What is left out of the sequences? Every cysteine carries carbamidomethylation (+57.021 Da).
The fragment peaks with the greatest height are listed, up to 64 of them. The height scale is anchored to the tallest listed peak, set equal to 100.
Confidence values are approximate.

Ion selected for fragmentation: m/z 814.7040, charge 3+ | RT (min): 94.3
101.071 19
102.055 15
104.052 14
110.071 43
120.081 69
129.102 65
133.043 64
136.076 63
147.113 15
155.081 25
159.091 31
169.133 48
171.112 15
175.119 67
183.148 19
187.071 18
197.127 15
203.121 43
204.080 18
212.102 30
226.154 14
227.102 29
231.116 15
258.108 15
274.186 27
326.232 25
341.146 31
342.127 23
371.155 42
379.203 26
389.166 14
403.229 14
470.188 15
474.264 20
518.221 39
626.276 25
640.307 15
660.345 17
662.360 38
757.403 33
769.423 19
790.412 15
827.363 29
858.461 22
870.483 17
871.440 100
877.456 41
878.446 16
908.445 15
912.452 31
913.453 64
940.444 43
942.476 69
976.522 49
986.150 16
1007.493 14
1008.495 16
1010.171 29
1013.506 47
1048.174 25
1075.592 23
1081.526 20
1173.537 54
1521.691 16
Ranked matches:
1) MVPEDGAGVCGPVCAAGGPWAEVR (90%)
Modifications: only the fixed ones; Share of listed intensity explained: 37%; Bonds covered: 11 of 23; Protein match: Tumor necrosis factor receptor superfamily member 11A (Tnfrsf11a, O35305); Residues: 295-318; Observed mass: 2441.090 Da
Identified fragments: 102.06 -> Imm-E, 104.05 -> Imm-M, 133.04 -> Imm-C(cam), 159.09 -> Imm-W, 175.12 -> y1+, 203.12 -> a2+, 212.10 -> int(GGP), 231.12 -> b2+, 274.19 -> y2+, 342.13 -> int(PED), 379.20 -> y6++, 403.23 -> y3+, 470.19 -> int(PEDGA), 474.26 -> y4+, 660.35 -> y5+, 757.40 -> y6+, 871.44 -> y8+, 942.48 -> y9+, 1013.51 -> y10+, 1173.54 -> y11+

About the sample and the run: Organism of origin: Mus musculus. Serial centrifugation of culture supernatant, 100,000 g pellet; NP-40 lysis, DTT/iodoacetamide, two-step trypsin digestion; C18 nanoLC 220 min gradient, Q Exactive data-dependent top15 HCD. The peptides result from digestion with trypsin. Acquisition instrument: Q Exactive.